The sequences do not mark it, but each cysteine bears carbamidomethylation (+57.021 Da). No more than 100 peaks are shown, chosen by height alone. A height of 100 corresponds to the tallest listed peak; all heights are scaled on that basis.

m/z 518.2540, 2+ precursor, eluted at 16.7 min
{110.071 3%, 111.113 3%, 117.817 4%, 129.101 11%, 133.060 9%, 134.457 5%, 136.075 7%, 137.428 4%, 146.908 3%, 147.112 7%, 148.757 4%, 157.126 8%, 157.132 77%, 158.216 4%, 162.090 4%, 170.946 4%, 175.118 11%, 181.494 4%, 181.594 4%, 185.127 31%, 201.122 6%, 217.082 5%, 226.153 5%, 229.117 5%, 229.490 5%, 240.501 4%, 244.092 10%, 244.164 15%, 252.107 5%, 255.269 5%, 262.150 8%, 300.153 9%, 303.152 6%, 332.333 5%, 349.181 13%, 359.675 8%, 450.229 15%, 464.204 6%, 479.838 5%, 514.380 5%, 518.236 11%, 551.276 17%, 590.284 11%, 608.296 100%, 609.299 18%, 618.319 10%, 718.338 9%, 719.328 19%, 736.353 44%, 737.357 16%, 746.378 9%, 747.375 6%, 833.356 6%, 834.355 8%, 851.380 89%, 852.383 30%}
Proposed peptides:
* ALDQGTTSSR | near certain
Elemental formula: C40H70N14O18
Monoisotopic mass: 1034.4993 Da
Observed mass: 1034.493 Da
Assigned peaks: y6 = 608.30, y8 = 851.38, a2 = 157.13, y7 = 736.35, b2 = 185.13, y8 M+1 = 852.38, y7-17 = 719.33, y6 M+1 = 609.30, y5 = 551.28, y7 M+1 = 737.36, y4 = 450.23, y3 = 349.18, y1 = 175.12, y6-18 = 590.28, internal DQ = 244.09, y7-18 = 718.34, b3 = 300.15, y2 = 262.15, y8-17 = 834.36, y7-18^2+ = 359.68, internal LD-28 = 201.12, internal LD = 229.12

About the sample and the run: The proteins were cleaved with trypsin. Fragmentation by HCD; spectra measured on Orbitrap Fusion Lumos.